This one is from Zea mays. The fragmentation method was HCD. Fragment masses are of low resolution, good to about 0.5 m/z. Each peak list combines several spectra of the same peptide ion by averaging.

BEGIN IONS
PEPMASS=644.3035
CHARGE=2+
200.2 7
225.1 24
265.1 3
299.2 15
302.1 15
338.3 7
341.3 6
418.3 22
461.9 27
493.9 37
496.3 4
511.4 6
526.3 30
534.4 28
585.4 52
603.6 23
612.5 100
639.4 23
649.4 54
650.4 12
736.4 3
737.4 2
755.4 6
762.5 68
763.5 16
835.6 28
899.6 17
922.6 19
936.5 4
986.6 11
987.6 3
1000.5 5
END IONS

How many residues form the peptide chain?
The peptide has 11 residues.

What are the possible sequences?
DGESHLDVM[+15.9949]LR
Chance of being right: 0.99
Runners-up: nothing close

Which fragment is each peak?
302.1 is b3 | 418.3 is y3-NH3 | 493.9 is y8(2+) | 526.3 is b5 | 534.4 is y4 | 639.4 is b6 | 649.4 is y5 | 650.4 is y5 13C | 736.4 is b7-H2O | 762.5 is y6 | 763.5 is y6 13C | 835.6 is b8-H2O | 899.6 is y7 | 986.6 is y8 | 987.6 is y8 13C | 1000.5 is b9

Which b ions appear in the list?
b3, b5, b6 and b9.

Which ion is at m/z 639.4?
The peak at m/z 639.4 comes from b6, that is, the first 6 residues (DGESHL), charge 1+.

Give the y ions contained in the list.
y4, y5, y6, y7 and y8.